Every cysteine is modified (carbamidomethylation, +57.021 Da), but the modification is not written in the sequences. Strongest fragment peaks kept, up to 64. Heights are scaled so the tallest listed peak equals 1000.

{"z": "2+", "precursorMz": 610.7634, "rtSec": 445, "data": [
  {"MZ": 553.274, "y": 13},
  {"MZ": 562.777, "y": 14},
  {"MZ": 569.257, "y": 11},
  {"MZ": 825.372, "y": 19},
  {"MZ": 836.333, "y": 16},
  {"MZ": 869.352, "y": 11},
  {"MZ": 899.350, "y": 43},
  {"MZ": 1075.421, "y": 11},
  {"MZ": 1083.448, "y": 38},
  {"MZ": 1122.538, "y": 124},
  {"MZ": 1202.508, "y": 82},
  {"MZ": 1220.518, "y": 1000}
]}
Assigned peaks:
m/z 825.372: y7
m/z 899.350: b10
Rank 1: HGGSGSSVDDFR, toss-up, 60% or other, toss-up, 40%
Measured neutral mass: 1219.512 Da

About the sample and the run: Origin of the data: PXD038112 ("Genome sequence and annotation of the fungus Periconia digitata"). Sampled organism(s): Periconia digitata. Experimental condition: strain: Y3 (CNCM I-4278); material: mycelium. Proteins were cut into peptides with trypsin. Instrument used: timsTOF Pro.